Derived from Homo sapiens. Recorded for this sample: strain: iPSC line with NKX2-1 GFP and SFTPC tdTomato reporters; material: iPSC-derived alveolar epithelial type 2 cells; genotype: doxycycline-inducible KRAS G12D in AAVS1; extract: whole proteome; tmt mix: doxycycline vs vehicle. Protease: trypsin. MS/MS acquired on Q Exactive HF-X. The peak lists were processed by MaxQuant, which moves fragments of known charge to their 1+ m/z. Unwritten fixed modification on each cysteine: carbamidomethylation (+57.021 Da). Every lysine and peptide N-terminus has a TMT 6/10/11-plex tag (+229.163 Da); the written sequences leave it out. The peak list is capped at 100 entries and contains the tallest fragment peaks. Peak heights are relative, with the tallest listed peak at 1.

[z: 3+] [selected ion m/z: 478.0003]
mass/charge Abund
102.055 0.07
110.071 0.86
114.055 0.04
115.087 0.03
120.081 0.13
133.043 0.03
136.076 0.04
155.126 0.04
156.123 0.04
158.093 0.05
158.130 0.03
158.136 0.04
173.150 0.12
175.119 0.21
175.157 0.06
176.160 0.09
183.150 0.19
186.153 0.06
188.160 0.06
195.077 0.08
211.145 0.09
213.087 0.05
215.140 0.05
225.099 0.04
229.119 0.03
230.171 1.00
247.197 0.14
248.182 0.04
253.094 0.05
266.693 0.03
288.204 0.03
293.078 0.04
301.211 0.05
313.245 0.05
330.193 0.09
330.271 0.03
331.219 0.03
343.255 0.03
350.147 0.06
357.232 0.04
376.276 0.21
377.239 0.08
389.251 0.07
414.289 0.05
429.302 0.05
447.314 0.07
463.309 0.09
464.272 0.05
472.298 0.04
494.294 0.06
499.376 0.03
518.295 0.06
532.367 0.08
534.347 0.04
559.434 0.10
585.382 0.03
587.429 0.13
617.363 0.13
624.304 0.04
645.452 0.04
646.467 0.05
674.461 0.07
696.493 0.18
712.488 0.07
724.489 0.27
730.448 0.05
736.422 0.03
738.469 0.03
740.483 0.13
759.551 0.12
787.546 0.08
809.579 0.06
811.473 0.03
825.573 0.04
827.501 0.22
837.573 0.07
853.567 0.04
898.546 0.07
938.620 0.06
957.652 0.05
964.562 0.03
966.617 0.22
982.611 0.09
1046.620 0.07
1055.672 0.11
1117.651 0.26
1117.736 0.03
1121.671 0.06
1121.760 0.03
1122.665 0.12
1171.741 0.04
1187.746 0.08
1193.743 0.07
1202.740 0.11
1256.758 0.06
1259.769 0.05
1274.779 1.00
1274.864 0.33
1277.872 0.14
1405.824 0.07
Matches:
1. KSLLGVK: fairly confident
Modifications: only the fixed ones
Monoisotopic mass: 1430.9793 Da
Bonds covered: 6 of 6
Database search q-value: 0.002
Protein match: RNA-binding protein with serine-rich domain 1 (RNPS1, Q15287)
Protein positions: 9-15
Ion assignments: 230.17 -> whole tag, 376.28 -> y1, 532.37 -> y3, 559.43 -> a1, 587.43 -> b1, 645.45 -> y4, 646.47 -> a2, 674.46 -> b2, 759.55 -> a3, 787.55 -> b3, 957.65 -> b5